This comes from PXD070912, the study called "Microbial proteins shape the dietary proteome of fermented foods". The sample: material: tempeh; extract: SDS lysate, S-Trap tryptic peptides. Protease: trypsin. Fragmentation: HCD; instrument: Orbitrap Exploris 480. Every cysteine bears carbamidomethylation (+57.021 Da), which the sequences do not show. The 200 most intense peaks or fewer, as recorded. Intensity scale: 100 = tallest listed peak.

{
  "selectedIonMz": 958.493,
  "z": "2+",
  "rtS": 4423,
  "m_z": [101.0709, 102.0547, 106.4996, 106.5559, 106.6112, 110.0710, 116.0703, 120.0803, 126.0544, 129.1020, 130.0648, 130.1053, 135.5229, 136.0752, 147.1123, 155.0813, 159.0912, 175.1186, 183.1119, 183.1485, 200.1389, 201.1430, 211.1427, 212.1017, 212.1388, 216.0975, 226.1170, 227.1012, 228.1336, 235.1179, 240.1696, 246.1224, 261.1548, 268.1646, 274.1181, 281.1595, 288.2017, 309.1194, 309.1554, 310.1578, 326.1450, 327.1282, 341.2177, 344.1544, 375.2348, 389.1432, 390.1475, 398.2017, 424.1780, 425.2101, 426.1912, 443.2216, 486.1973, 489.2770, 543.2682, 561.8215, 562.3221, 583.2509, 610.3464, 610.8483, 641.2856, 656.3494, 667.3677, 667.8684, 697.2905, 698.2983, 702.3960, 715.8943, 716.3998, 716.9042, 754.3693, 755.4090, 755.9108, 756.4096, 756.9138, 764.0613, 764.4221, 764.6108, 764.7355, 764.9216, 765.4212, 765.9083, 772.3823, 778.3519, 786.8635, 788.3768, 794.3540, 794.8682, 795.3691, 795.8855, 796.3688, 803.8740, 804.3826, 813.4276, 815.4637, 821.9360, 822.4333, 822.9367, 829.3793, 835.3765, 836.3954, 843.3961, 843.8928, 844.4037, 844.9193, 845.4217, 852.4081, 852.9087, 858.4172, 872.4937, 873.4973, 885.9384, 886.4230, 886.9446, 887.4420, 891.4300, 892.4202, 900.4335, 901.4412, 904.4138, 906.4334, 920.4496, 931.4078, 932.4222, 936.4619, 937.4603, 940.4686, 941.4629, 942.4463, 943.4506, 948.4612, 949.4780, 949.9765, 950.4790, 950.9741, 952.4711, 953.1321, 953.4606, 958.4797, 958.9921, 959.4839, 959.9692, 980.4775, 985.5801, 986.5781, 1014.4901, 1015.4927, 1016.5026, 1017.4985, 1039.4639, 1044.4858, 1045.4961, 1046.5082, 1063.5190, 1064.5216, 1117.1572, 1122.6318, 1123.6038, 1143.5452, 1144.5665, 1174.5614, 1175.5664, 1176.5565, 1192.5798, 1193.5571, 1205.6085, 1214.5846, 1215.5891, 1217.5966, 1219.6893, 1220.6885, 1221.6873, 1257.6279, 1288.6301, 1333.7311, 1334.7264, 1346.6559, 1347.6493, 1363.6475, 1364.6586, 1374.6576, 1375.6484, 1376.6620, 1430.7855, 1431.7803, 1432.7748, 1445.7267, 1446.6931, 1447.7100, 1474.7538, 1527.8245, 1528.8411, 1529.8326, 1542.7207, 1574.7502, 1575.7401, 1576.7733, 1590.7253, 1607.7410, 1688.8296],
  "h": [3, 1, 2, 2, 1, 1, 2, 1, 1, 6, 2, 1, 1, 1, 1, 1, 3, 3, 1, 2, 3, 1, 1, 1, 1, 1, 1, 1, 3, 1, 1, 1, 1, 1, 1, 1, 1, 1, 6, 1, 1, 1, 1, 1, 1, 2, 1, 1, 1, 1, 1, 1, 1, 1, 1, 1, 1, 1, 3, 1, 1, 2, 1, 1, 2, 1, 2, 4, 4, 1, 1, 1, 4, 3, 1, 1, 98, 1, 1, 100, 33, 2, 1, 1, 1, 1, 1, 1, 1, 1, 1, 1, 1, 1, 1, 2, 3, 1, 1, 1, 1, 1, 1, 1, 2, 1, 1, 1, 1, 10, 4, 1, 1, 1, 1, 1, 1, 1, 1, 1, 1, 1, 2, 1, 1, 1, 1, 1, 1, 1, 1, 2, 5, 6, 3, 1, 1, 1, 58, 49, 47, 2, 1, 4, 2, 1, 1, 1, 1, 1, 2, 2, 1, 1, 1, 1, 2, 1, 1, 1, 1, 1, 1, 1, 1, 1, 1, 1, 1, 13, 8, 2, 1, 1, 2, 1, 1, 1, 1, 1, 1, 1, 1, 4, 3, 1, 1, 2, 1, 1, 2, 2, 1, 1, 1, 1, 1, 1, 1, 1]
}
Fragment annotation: 175.1186 (y1 +R), 288.2017 (y2 +I), 375.2348 (y3 +S), 489.2770 (y4 +N), 702.3960 (y6 +NV), 815.4637 (y7 +I), 872.4937 (y8 +G), 985.5801 (y9 +I), 1122.6318 (y10 +H), 561.8215 (y10^2), 1219.6893 (y11 +P), 610.3464 (y11^2), 1333.7311 (y12 +N), 667.3677 (y12^2), 1430.7855 (y13 +P), 715.8943 (y13^2), 1527.8245 (y14 +P), 764.4221 (y14^2), 821.9360 (y15^2 +D), 274.1181 (b2 +SW), 389.1432 (b3 +D), 486.1973 (b4 +P), 583.2509 (b5 +P), 697.2905 (b6 +N), 794.3540 (b7 +P), 931.4078 (b8 +H), 1044.4858 (b9 +I), 1214.5846 (b11 +GI), 755.4090 (y14-H2O^2), 755.9108 (y14-NH3^2), 813.4276 (y15-NH3^2), 246.1224 (a2), 949.4780 (p-H2O^2), 949.9765 (p-NH3^2), 200.1389 (int IN-CO), 212.1017 (int PN), 228.1336 (int IN), 235.1179 (int PH), 309.1554 (int PPN), 543.2682 (int PPNPH), 656.3494 (int PPNPHI), 110.0710 (immonium H), 159.0912 (immonium W), 201.1430 (int IN-CO M+1), 310.1578 (int PPN M+1), 390.1475 (b3 M+1), 562.3221 (y10^2 M+1), 610.8483 (y11^2 M+1), 667.8684 (y12^2 M+1), 698.2983 (b6 M+1), 716.3998 (y13^2 M+1), 716.9042 (y13^2 M+2), 756.4096 (y14-NH3^2 M+1), 756.9138 (y14-NH3^2 M+2), 764.9216 (y14^2 M+1), 765.4212 (y14^2 M+2), 822.4333 (y15^2 M+1), 822.9367 (y15^2 M+2), 873.4973 (y8 M+1), 950.4790 (p-NH3^2 M+1), 950.9741 (p-NH3^2 M+2), 986.5781 (y9 M+1), 1045.4961 (b9 M+1), 1046.5082 (b9 M+2), 1215.5891 (b11 M+1), 1220.6885 (y11 M+1), 1221.6873 (y11 M+2), 1334.7264 (y12 M+1), 1431.7803 (y13 M+1), 1432.7748 (y13 M+2)
Rank 1: SWDPPNPHIGINVNSIR
Conf.: 99%
Calculated monoisotopic mass: 1914.9700 Da | Matched intensity: 59% | Backbone bonds with an ion: 14 of 16 | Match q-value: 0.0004 | Observed mass: 1914.971 Da | Order not shown by the fragments: S1-W2, N12-V13